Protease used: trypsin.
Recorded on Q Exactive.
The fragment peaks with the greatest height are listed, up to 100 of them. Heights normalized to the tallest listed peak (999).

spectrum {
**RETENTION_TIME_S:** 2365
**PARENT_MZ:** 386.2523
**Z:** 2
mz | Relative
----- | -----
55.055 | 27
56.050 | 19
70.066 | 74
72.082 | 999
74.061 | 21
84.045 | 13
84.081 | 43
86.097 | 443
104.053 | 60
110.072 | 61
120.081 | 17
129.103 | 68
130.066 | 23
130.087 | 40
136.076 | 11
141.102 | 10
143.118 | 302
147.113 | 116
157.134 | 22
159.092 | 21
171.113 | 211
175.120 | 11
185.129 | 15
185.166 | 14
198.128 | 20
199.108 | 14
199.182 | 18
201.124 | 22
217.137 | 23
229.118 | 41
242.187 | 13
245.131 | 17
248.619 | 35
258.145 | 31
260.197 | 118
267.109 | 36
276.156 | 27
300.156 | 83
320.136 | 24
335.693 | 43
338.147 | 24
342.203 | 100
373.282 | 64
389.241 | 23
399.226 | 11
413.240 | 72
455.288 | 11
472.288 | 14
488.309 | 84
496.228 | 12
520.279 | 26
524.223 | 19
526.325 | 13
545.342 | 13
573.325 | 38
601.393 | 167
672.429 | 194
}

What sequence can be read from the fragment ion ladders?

Precursor neutral mass is 770.490 Da (m/z 386.2523, charge state 2+).

In the y series, reading runs from the C-terminus and begins at water plus a proton (19.018):
y1 147.113: +128.095 = K
y2 260.197: +113.084 = L/I
y3 373.282: +113.085 = L/I
y4 488.309: +115.027 = D
y5 601.393: +113.084 = L/I
y6 672.429: +71.036 = A
Final y -> MH+: 99.07 = V

b series | from N-terminus | start H+ (1.007):
b2 171.113: +170.106 = a gap that may be A + V, or G + L/I (this step gives no order)
b4 399.226: +228.113 = a gap that may be D + L/I, or E + V, or M + P (this step gives no order)
Gap between the last b ion and the whole peptide (MH+, less water): 354.26 = a gap that this step does not resolve

Matched peptide: VAIDILK. Calculated mass: 770.490 Da. Note that the steps do not separate L from I.

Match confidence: confident, 99%
Peaks accounted for:
72.082	V immonium
84.081	K-NH3 immonium
86.097	L/I immonium
129.103	y1-H2O
130.087	y1-NH3
143.118	a2
147.113	y1
157.134	internal-AI-CO
171.113	b2
185.129	internal-AI
201.124	internal-ID-CO
229.118	internal-ID
242.187	y2-H2O
260.197	y2
300.156	internal-AID
342.203	internal-IDI
373.282	y3
399.226	b4
413.240	internal-AIDI
455.288	internal-IDIL
488.309	y4
601.393	y5
672.429	y6